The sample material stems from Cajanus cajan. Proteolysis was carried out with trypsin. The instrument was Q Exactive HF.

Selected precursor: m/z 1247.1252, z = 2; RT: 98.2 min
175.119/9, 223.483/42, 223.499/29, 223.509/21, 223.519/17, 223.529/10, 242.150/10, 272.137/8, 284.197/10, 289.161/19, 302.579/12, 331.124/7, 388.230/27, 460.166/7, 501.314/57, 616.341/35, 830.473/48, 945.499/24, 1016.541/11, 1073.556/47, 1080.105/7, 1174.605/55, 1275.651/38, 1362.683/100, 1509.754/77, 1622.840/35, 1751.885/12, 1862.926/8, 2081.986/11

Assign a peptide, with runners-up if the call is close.
GLLQSDQELFSTTGADTIDIVNR
Reliability: 0.99
Close rivals: none close

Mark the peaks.
y1 175.12
internal-LQ 242.15
y2-17 272.14
b3 284.20
y2 289.16
internal-QSD 331.12
y3 388.23
internal-SDQE 460.17
y4 501.31
y5 616.34
y7 830.47
y8 945.50
y9 1016.54
y10 1073.56
y11 1174.61
y12 1275.65
y13 1362.68
y14 1509.75
y15 1622.84
y16 1751.89
y17-17 1862.93
y19 2081.99

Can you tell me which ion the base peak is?
The ion at m/z 1362.683 is y13, corresponding to the last 13 residues (STTGADTIDIVNR), charge 1+.

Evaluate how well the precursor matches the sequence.
With a calculated m/z of 1247.1270, the error comes to -1.4 ppm.

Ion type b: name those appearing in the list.
b3.

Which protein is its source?
Peroxidase (KK1_040277, A0A151R7J8), residues 209 to 231.